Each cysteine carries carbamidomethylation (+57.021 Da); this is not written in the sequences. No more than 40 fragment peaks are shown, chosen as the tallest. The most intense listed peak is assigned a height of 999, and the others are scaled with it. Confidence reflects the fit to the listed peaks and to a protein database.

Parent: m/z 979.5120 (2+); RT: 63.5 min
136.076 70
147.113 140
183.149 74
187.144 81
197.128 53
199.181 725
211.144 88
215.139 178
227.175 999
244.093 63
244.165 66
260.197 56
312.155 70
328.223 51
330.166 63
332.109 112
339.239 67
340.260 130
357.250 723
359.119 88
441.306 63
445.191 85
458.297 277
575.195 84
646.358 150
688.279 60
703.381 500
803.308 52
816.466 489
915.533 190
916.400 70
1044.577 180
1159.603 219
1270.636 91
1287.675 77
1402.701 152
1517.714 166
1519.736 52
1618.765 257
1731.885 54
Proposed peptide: LLLTDDQDEVLGGMTPLK
ID confidence: very strong, 99%
Other contenders: nothing close
Molecular formula: C85H144N20O30S
Monoisotopic mass: 1957.0078 Da
Precursor mass error: +0.8 ppm
Backbone bonds with an ion: 14 of 17
Protein's organism: Homo sapiens
Measured neutral mass: 1957.009 Da
Peak annotations: [(227.18, "b2"), (199.18, "a2"), (357.25, "y3"), (703.38, "y7"), (816.47, "y8"), (458.30, "y4"), (1618.77, "y15"), (1159.60, "y11"), (915.53, "y9"), (1044.58, "y10"), (215.14, "LT internal"), (1517.71, "y14"), (1402.70, "y13"), (646.36, "y6"), (147.11, "y1"), (340.26, "b3"), (332.11, "TDD internal"), (1270.64, "y12-17"), (359.12, "DDQ internal"), (211.14, "PL internal"), (445.19, "LTDD internal"), (187.14, "LT-28 internal"), (183.15, "PL-28 internal"), (312.16, "LTD-18 internal"), (339.24, "y3-18"), (330.17, "LTD internal"), (441.31, "b4"), (244.09, "DQ internal"), (260.20, "y2"), (197.13, "LT-18 internal"), (328.22, "LLT internal")]

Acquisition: Sample organism: Homo sapiens. Conditions of this sample: clinical group: histologically normal; time: adult; material: monocytes; extract: basic reversed-phase peptide fractionation; method: basic reversed-phase fractionation, LTQ Orbitrap Elite; fraction: 22. Fragmentation by HCD.